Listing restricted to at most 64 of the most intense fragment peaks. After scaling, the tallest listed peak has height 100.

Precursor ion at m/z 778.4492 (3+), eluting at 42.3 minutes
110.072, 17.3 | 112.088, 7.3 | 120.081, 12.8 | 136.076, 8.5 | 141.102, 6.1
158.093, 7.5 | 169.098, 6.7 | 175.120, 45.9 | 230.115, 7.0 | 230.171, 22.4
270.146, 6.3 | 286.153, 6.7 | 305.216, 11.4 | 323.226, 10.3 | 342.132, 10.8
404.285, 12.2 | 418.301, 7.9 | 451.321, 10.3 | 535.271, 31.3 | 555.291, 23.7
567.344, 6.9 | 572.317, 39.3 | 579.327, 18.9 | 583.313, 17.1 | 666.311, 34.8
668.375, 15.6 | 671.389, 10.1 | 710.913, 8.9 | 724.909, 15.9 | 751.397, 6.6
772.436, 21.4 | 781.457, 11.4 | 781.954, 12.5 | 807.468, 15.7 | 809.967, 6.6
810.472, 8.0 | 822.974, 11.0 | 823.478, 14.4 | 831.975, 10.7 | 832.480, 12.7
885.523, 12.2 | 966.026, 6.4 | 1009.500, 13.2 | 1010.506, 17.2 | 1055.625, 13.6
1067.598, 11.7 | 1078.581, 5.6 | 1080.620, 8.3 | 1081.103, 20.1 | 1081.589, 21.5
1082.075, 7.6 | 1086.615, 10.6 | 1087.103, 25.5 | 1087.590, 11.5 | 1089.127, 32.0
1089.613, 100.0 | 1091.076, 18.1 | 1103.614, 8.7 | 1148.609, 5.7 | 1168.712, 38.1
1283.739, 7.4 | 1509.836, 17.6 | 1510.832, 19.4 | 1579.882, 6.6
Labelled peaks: [(112.088, "imm. R-NH3"), (136.076, "imm. Y"), (158.093, "y1-NH3"), (175.120, "y1"), (270.146, "int(PAT)"), (286.153, "y2-NH3"), (305.216, "cleaved tag"), (342.132, "int(PED)"), (404.285, "b1"), (555.291, "y5-NH3"), (567.344, "b2"), (572.317, "y5"), (583.313, "b7^2+"), (668.375, "b9^2+"), (671.389, "y6"), (724.909, "b10^2+"), (772.436, "y7"), (781.457, "b11^2+"), (781.954, "b11^2+ M+1"), (807.468, "b4-NH3"), (822.974, "b12-H2O^2+"), (823.478, "b12-H2O^2+ M+1"), (831.975, "b12^2+"), (832.480, "b12^2+ M+1"), (885.523, "y8"), (1055.625, "y10"), (1148.609, "b7-NH3"), (1168.712, "y11"), (1283.739, "y12"), (1509.836, "y14"), (1510.832, "y14 M+1")]
Peptide candidates:
1. (+304.21)-VYTRPEDLGLLTVPATQR (confidence 99%)
Chemical formula: C98[13C]7H174N26[15N]2O31
Precursor mass error: +7.8 ppm
Bonds covered: 12 of 17
Protein: Erythrocyte membrane protein band 4.1 like 1 (Epb41l1, E9PV14)
Residues: 566-583
Taxon: Mus musculus
Observed mass: 2332.326 Da
Order not fixed by the main ion series: T3-R4, P5-E6, P14-Q17

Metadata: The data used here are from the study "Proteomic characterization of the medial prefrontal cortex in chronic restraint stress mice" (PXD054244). Taxonomy: Mus musculus. enzyme=trypsin. Acquired on Orbitrap Fusion Lumos.